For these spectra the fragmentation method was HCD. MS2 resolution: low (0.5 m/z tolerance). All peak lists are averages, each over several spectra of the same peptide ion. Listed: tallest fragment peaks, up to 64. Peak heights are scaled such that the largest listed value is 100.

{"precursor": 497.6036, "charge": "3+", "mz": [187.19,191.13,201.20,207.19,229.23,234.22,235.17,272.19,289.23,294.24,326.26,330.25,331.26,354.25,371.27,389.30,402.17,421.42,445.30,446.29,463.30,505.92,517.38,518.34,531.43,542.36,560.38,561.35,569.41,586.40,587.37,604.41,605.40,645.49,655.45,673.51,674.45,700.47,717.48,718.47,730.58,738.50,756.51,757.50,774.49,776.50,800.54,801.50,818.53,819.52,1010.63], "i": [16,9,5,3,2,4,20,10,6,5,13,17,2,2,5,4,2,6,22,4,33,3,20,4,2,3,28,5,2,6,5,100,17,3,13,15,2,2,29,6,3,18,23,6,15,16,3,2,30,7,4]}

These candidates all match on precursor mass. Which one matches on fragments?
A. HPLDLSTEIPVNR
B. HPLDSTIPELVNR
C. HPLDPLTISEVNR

Answer: C

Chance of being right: 99%
Peak assignments: 207.19 [a(2)], 235.17 [b(2)], 272.19 [y(2)-NH3], 289.23 [y(2)], 330.25 [b(3)-H2O], 371.27 [y(3)-NH3], 445.30 [b(4)-H2O], 446.29 [b(4)-H2O iso1], 463.30 [b(4)], 505.92 [y(9)-H2O++], 517.38 [y(4)], 518.34 [y(4) iso1], 542.36 [b(5)-H2O], 560.38 [b(5)], 561.35 [b(5) iso1], 586.40 [y(5)-H2O], 604.41 [y(5)], 605.40 [y(5) iso1], 655.45 [b(6)-H2O], 673.51 [b(6)], 674.45 [b(6) iso1], 700.47 [y(6)-NH3], 717.48 [y(6)], 718.47 [y(6) iso1], 756.51 [b(7)-H2O], 757.50 [b(7)-H2O iso1], 774.49 [b(7)], 800.54 [y(7)-H2O], 801.50 [y(7)-H2O iso1], 818.53 [y(7)], 819.52 [y(7) iso1], 1010.63 [y(9)-H2O]